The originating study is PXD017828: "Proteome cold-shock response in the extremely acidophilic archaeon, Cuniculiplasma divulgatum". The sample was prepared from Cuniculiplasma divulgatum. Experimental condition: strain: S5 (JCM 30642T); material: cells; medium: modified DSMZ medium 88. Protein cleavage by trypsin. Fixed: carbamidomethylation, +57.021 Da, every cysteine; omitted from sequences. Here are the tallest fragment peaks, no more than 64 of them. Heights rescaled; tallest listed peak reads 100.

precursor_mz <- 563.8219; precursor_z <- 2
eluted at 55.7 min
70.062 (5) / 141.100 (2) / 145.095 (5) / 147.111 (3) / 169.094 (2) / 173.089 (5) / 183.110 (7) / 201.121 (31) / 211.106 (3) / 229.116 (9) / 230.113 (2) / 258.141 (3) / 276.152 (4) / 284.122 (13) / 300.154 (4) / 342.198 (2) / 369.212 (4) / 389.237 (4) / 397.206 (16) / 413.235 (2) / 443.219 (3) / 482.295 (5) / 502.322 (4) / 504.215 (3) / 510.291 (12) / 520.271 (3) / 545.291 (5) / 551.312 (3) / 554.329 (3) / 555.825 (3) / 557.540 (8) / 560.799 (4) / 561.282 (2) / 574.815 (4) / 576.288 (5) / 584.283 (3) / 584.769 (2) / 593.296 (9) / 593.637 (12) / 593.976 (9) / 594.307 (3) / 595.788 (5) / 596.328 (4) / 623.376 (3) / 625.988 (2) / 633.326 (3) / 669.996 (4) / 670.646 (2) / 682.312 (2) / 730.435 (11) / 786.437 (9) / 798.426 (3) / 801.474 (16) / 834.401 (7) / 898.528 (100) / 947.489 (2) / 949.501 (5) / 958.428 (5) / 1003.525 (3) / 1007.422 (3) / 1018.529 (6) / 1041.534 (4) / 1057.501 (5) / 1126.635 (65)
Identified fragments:
m/z 147.111: y1 +K
m/z 276.152: y2 +E
m/z 389.237: y3 +I
m/z 502.322: y4 +L
m/z 730.435: y6 +DL
m/z 801.474: y7 +A
m/z 898.528: y8 +P
m/z 229.116: b2 +EV
m/z 397.206: b4 +PA
m/z 258.141: y2-H2O
m/z 211.106: b2-H2O
m/z 201.121: a2
m/z 369.212: a4
m/z 1126.635: precursor
m/z 284.122: int PAD
m/z 300.154: int ADL
m/z 342.198: int DLL
m/z 413.235: int ADLL
m/z 510.291: int PADLL
m/z 623.376: int PADLLI
Rank 1: EVPADLLIEK 0.99
Calculated mass: 1125.6281 Da
Mass error: +1.0 ppm
Backbone bonds with an ion: 7 of 9
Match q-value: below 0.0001
Precursor neutral mass: 1125.629 Da
Order taken from the database: E1-V2, D5-L6